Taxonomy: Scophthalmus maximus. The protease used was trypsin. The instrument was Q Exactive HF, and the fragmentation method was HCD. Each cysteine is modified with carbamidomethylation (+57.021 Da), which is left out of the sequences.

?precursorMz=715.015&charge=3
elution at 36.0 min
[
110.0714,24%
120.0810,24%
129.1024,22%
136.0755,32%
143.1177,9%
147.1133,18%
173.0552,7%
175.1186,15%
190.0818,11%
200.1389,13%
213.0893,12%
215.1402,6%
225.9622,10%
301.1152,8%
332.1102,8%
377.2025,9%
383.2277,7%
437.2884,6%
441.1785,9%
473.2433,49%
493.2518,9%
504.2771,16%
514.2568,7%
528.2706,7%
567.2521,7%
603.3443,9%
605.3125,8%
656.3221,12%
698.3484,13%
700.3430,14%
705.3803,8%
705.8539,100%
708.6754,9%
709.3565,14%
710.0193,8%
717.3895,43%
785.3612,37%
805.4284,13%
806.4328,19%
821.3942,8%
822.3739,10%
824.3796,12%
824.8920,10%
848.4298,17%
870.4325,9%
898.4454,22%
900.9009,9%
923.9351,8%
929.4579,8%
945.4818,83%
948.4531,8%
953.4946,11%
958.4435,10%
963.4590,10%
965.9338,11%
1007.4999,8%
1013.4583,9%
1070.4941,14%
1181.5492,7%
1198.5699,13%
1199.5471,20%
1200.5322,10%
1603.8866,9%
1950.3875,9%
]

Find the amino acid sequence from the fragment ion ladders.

Precursor: m/z 715.015; charge: 3+; neutral mass: 2142.023 Da.

y series, read from the C-terminus, beginning at water plus a proton (19.018):
y1 175.1186: +156.1008 = R
y(n) 504.2771: +329.1585 = residues left unassigned
y(n) 603.3443: +99.0672 = V
y(n) 717.3895: +114.0452 = N
y(n) 848.4298: +131.0403 = M
y(n) 945.4818: +97.0520 = P
Step from the last y ion to MH+: 1197.55 = residues left unassigned

b-ion ladder, read starting at the N-terminus, from a single proton (1.007):
b(n) 493.2518: +492.2445 = residues left unassigned
b(n) 656.3221: +163.0703 = Y
b(n) 785.3612: +129.0391 = E
b(n) 898.4454: +113.0842 = L/I
b(n) 1013.4583: +115.0129 = possibly D
b(n) 1070.4941: +57.0358 = G
b(n) 1198.5699: +128.0758 = Q

Combined: [gap 492.2445]YEL[gap 115.0129]GQPMNV[gap 329.1585]R. These steps give only the mass of each gap. L stands for leucine or isoleucine, which have the same mass.

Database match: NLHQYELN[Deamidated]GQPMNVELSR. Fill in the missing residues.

- NLHQ: calculated 492.244, observed 492.2445
- N[Deamidated]: calculated 115.027, observed 115.0129
- ELS: calculated 329.159, observed 329.1585
Its calculated mass is 2142.016 Da, and the precursor gives 2142.023.

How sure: secure
Ion assignments: imm H (110.0714) | imm Y (136.0755) | N[Deamidated]G internal (173.0552) | y1 (175.1186) | a2 (200.1389) | N[Deamidated]GQ internal (301.1152) | y8++ (473.2433) | b4 (493.2518) | y4 (504.2771) | y9-H2O++ (528.2706) | y5 (603.3443) | b5 (656.3221) | y6 (717.3895) | b6 (785.3612) | y7 (848.4298) | b7 (898.4454) | y8 (945.4818) | y16++ (958.4435) | b8 (1013.4583) | b9 (1070.4941) | b10 (1198.5699)